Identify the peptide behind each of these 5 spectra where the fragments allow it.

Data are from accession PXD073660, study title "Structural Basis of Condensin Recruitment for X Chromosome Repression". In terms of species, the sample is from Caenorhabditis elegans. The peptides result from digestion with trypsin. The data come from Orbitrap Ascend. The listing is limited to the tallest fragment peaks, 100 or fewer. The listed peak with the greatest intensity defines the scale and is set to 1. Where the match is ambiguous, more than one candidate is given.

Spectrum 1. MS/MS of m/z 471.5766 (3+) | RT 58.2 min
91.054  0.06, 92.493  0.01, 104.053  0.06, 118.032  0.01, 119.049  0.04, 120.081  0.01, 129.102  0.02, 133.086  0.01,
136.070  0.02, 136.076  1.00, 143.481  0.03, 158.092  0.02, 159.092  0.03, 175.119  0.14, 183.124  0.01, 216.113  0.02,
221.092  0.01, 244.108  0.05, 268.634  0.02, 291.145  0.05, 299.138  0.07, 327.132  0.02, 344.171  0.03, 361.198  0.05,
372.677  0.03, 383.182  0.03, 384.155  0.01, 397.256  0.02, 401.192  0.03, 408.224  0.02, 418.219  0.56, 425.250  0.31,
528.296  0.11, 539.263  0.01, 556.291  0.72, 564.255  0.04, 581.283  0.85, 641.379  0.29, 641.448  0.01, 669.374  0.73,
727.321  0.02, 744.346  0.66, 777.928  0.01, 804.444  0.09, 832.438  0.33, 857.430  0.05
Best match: [+26.0157]-RLEMIYYGWR (confidence 90%)
Fragment ions:
y1: 175.119
y2: 361.198
y3: 418.219
y4: 581.283
y4^2: 291.145
y5: 744.346
y5^2: 372.677
y6: 857.430
b1: 183.124
b3: 425.250
b4: 556.291
b5: 669.374
b6: 832.438
y1-17: 158.092
y2-17: 344.171
y3-17: 401.192
y4-17: 564.255
y5-17: 727.321
b3-17: 408.224
b4-17: 539.263
a3: 397.256
a4: 528.296
a5: 641.379
a6: 804.444
int(GW-28): 216.113
int(YG): 221.092
int(GW): 244.108
int(YY-28): 299.138
int(YY): 327.132
int(YYG): 384.155
Imm-M: 104.053
Imm-Y: 136.076
Imm-W: 159.092

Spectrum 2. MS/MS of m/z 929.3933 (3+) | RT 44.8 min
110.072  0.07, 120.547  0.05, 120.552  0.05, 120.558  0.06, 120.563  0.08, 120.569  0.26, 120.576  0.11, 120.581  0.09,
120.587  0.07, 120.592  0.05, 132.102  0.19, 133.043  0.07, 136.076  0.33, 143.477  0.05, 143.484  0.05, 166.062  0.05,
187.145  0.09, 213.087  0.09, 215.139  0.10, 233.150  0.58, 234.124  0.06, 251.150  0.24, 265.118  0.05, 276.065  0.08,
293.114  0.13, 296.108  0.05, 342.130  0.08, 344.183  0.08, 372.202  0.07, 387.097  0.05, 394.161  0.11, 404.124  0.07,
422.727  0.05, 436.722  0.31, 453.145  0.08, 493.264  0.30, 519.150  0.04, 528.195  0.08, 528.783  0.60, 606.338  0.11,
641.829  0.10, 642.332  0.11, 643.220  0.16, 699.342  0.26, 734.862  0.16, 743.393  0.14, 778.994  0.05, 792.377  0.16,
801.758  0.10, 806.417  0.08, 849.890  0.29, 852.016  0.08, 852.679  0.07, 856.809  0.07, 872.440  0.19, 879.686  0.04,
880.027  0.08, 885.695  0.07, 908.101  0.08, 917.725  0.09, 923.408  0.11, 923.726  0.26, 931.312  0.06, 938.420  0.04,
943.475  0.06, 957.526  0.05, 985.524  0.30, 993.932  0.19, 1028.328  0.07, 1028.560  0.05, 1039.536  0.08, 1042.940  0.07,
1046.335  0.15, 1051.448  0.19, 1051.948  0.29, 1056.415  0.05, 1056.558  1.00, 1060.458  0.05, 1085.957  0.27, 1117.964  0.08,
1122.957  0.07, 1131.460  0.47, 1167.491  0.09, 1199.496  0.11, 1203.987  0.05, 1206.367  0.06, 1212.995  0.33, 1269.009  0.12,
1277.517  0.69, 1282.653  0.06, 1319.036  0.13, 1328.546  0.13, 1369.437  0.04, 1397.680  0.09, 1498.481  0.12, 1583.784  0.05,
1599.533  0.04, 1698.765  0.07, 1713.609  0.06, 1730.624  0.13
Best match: LHQNLHELAPEDADDC[+57.0215]QDC[+57.0215]YETL (confidence 99%)
Fragment ions:
y1: 132.102
y2: 233.150
y14: 1730.624
b2: 251.150
b5: 606.338
b6: 743.393
b6^2: 372.202
b7: 872.440
b7^2: 436.722
b8: 985.524
b8^2: 493.264
b9: 1056.558
b9^2: 528.783
b11: 1282.653
b11^2: 641.829
b12: 1397.680
b12^2: 699.342
b13^2: 734.862
b14^2: 792.377
b15: 1698.765
b15^2: 849.890
b17^2: 993.932
b18^2: 1051.448
b19^2: 1131.460
b20^2: 1212.995
b21^2: 1277.517
y2-18: 215.139
y3-18: 344.183
b9-17: 1039.536
b18-17^2: 1042.940
b19-17^2: 1122.957
b20-18^2: 1203.987
b21-17^2: 1269.009
b22-18^2: 1319.036
a8: 957.526
a9: 1028.560
p-17^3: 923.726
int(YE-28): 265.118
int(DC[+57.0215]): 276.065
int(YE): 293.114
int(PED): 342.130
int(YET): 394.161
int(DC[+57.0215]Q): 404.124
int(C[+57.0215]YE): 453.145
int(DDC[+57.0215]Q): 519.150
int(PEDAD): 528.195
int(PEDADD): 643.220
Imm-H: 110.072
Imm-C(cam): 133.043
Imm-Y: 136.076
b11^2 13C: 642.332
b18^2 13C: 1051.948

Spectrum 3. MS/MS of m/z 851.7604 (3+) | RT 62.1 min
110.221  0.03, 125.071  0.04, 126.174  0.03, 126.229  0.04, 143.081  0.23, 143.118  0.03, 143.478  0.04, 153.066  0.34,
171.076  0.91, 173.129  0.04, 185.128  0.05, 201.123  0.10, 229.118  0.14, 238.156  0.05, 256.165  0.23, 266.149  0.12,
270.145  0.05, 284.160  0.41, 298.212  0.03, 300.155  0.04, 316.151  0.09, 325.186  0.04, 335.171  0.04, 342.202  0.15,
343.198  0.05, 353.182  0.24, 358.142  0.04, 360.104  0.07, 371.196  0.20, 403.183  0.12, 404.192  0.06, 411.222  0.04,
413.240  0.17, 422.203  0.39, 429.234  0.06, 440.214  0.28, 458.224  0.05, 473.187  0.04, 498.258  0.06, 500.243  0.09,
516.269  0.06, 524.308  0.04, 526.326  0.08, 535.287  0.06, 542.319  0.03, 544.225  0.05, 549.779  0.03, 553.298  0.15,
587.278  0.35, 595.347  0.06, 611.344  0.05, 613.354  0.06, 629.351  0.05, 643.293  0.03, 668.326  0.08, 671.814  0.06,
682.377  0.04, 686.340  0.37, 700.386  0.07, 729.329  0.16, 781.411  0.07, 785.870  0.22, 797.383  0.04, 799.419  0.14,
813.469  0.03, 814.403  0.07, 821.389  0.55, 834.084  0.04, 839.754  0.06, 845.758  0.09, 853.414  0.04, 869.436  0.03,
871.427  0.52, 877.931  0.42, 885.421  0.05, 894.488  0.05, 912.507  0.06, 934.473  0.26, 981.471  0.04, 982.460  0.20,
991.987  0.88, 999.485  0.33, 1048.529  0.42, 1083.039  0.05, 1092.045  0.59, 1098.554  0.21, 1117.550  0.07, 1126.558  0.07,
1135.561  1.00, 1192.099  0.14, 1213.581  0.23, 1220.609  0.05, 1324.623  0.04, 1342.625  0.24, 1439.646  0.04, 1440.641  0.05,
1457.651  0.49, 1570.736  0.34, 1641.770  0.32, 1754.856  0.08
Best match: [+42.0106]-AGLSSIDLLALDEDVQGQVSESHK (confidence 80%) / another sequence or form (confidence 20%)
Fragment ions:
y4: 500.243
y5: 587.278
y7: 814.403
y8: 871.427
y9: 999.485
y10: 1098.554
y10^2: 549.779
y11: 1213.581
y12: 1342.625
y12^2: 671.814
y13: 1457.651
y13^2: 729.329
y14: 1570.736
y14^2: 785.870
y15: 1641.770
y15^2: 821.389
y16: 1754.856
y16^2: 877.931
y17^2: 934.473
y18^2: 991.987
y19^2: 1048.529
y20^2: 1092.045
y21^2: 1135.561
y22^2: 1192.099
y23^2: 1220.609
b2: 171.076
b3: 284.160
b4: 371.196
b5: 458.224
b7: 686.340
b8: 799.419
b9: 912.507
y7-17: 797.383
y8-18: 853.414
y9-18: 981.471
y9-17: 982.460
y12-18: 1324.623
y13-18: 1439.646
y20-18^2: 1083.039
y21-18^2: 1126.558
b2-18: 153.066
b3-18: 266.149
b4-18: 353.182
b5-18: 440.214
b6-18: 553.298
b7-18: 668.326
b8-18: 781.411
b9-18: 894.488
a2: 143.081
a3: 256.165
a4: 343.198
p-18^3: 845.758
int(LS-28): 173.129
int(LA): 185.128
int(LS): 201.123
int(ID): 229.118
int(LLA): 298.212
int(ALD): 300.155
int(SID): 316.151
int(IDL): 342.202
int(DED): 360.104
int(SSID): 403.183
int(DLLA): 413.240
int(SIDL): 429.234
int(LDED): 473.187
y13-18 13C: 1440.641

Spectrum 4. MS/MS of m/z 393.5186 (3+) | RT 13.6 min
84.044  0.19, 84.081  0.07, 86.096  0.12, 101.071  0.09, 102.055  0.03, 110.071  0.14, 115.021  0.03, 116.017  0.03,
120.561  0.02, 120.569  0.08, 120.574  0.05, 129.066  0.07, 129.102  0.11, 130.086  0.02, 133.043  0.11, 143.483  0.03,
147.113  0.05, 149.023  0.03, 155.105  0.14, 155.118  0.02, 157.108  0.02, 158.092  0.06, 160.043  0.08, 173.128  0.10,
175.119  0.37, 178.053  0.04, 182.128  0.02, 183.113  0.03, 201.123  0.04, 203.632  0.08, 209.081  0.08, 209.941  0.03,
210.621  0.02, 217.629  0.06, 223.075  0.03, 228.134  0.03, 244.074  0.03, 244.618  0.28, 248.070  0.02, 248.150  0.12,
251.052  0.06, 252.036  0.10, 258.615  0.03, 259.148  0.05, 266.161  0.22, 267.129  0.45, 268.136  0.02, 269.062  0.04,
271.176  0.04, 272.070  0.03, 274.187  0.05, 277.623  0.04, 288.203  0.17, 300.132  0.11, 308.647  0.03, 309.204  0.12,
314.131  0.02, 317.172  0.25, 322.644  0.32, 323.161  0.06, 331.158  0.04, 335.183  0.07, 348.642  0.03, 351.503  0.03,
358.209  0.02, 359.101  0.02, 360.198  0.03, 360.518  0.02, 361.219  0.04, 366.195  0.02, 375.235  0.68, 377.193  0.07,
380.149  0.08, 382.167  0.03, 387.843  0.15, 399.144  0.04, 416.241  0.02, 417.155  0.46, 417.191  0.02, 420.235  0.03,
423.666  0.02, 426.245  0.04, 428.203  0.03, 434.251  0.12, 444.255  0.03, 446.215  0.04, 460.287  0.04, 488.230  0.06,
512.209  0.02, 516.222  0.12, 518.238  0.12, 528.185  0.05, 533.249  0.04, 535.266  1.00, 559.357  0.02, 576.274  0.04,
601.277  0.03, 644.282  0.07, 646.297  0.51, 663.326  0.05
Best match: HKC[+47.9847]VQC[+57.0215]SIR (confidence 90%)
Fragment ions:
y1: 175.119
y2: 288.203
y3: 375.235
y4: 535.266
y4^2: 268.136
y5: 663.326
b2: 266.161
b3: 417.155
b3^2: 209.081
b4: 516.222
b4^2: 258.615
b5: 644.282
b5^2: 322.644
y1-18: 157.108
y1-17: 158.092
y2-17: 271.176
y3-17: 358.209
y4-17: 518.238
y5-17: 646.297
y5-18^2: 323.161
b2-18: 248.150
b3-18: 399.144
b5-17^2: 314.131
a4: 488.230
p-17^3: 387.843
int(SI-28): 173.128
int(SI-18): 183.113
int(SI): 201.123
int(VQ): 228.134
int(C[+57.0215]S): 248.070
Imm-Q-17: 84.044
Imm-K-17: 84.081
Imm-L/I: 86.096
Imm-Q: 101.071
Imm-H: 110.071
Imm-C(cam): 133.043

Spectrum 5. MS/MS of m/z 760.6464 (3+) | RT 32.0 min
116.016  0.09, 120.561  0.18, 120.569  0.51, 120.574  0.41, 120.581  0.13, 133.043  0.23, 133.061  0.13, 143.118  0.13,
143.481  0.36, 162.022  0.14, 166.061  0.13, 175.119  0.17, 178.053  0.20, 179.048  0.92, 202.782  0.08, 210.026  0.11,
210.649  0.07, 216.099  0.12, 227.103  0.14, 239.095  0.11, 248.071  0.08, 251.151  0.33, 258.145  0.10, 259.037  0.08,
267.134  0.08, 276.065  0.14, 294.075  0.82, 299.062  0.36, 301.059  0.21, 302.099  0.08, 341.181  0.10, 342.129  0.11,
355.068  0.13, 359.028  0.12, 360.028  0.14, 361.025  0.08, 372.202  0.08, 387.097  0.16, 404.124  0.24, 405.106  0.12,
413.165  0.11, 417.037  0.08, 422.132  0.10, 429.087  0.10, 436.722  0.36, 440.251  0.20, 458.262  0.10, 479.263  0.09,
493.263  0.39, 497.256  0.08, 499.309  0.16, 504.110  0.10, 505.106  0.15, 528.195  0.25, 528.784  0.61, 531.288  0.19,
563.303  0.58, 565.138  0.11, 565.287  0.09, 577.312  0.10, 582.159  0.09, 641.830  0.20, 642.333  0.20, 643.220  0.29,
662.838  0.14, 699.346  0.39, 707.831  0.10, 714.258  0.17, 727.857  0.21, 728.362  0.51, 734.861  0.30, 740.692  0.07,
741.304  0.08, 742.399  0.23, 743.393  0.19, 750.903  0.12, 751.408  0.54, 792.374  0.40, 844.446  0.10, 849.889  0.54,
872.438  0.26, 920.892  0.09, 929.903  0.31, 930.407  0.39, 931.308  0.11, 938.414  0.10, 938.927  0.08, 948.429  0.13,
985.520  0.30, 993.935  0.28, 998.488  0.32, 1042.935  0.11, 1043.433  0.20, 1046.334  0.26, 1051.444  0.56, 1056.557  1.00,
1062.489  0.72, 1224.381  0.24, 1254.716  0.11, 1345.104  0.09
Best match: LHQNLHELAPEDADDC[+57.0215]QDC[+57.0215] (confidence 99%)
Fragment ions:
y1: 179.048
y2: 294.075
y3: 422.132
y4: 582.159
y10: 1224.381
b2: 251.151
b6: 743.393
b6^2: 372.202
b7: 872.438
b7^2: 436.722
b8: 985.520
b8^2: 493.263
b9: 1056.557
b9^2: 528.784
b10^2: 577.312
b11^2: 641.830
b12^2: 699.346
b13^2: 734.861
b14^2: 792.374
b15^2: 849.889
b16^2: 929.903
b17^2: 993.935
b18^2: 1051.444
y2-18: 276.065
y3-18: 404.124
y3-17: 405.106
y4-17: 565.138
b16-18^2: 920.892
b18-17^2: 1042.935
a7: 844.446
int(PE): 227.103
int(DAD): 302.099
int(PED): 342.129
int(APED): 413.165
int(PEDAD): 528.195
int(PEDADD): 643.220
Imm-C(cam): 133.043
b11^2 13C: 642.333
b16^2 13C: 930.407
b18-17^2 13C: 1043.433